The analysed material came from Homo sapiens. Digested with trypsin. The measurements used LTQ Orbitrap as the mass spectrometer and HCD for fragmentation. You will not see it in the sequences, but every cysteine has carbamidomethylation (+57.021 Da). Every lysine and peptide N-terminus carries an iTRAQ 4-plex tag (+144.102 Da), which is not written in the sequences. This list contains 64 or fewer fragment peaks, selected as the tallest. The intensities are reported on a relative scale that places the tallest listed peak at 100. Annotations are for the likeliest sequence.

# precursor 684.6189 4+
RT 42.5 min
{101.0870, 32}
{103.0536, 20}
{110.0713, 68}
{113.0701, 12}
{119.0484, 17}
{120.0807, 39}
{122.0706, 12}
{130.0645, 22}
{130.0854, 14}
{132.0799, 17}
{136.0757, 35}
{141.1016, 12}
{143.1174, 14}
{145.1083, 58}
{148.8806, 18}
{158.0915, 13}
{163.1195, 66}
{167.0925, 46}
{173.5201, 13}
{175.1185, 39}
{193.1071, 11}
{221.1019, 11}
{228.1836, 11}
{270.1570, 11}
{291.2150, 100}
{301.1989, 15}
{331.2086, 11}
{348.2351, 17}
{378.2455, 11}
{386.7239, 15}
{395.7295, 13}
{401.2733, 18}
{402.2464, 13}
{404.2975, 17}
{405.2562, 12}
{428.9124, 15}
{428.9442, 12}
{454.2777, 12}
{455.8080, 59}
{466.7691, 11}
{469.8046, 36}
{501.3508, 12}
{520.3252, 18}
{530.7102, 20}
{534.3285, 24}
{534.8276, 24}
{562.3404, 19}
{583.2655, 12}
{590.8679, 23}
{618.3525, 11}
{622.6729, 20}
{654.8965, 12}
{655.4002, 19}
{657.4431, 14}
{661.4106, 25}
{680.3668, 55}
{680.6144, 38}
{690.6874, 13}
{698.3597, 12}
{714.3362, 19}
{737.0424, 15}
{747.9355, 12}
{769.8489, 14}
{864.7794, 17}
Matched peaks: {"110.0713": "H immonium", "136.0757": "Y immonium", "145.1083": "tag ion", "158.0915": "y1-NH3", "175.1185": "y1", "331.2086": "y4 2+", "386.7239": "y5-H2O 2+", "395.7295": "y5 2+", "401.2733": "b5 2+", "469.8046": "b6 2+", "534.3285": "b7 2+", "534.8276": "b7 2+ M+1", "562.3404": "y3", "590.8679": "b8 2+", "654.8965": "b9 2+", "655.4002": "b9 2+ M+1", "661.4106": "y4", "680.3668": "prec-NH3 4+", "680.6144": "prec-NH3 4+ M+1", "714.3362": "y10 2+", "769.8489": "y11-NH3 2+"}
Potential peptides:
1) LTGIKHELQANCYEEVKDR, secure, 99%
Error: +1.0 ppm
Matched intensity: 40%
Cleavages seen: 9 of 18
From protein: Cofilin-1 (CFL1, P23528)
Organism: Homo sapiens
Neutral mass: 2734.446 Da